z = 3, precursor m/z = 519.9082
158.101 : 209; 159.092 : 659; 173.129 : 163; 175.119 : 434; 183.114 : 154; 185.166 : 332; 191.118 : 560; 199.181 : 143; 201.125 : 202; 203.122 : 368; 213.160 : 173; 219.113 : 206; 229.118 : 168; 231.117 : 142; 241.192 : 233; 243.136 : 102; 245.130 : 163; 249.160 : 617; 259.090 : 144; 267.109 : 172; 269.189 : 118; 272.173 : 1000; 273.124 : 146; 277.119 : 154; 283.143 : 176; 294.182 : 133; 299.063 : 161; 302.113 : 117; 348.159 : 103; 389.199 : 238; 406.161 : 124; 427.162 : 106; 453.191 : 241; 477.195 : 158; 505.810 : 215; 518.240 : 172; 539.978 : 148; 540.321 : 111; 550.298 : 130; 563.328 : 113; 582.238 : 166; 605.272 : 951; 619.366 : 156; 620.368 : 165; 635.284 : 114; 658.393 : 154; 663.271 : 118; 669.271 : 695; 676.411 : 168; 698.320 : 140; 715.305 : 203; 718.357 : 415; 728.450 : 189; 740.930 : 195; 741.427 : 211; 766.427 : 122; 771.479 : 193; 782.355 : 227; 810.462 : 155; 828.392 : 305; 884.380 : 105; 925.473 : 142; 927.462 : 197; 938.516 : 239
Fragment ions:
159.092 → immonium W
175.119 → y(1)
191.118 → a(2)
219.113 → b(2)
348.159 → b(3)
389.199 → y(3)-64
406.161 → internal FEE
453.191 → y(3)
477.195 → b(4)
518.240 → y(4)-64
582.238 → y(4)
605.272 → y(5)-64
669.271 → y(5)
718.357 → y(6)-64
782.355 → y(6)
Putative peptide: AFEEWLLSEM(+15.99)MR
Est. probability: 60%
Alternative assignments: AFEEWLLSEMM(+15.99)R (40%)
Precursor neutral mass: 1556.703 Da

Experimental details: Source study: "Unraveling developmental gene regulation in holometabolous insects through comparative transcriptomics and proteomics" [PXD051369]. The specimen is from Bombyx mori. The sample: material: whole animal; time: pupa, day 3 post-pupation; stage: pupa. For digestion, trypsin was used. MS/MS on Orbitrap Exploris 480, fragmentation by HCD.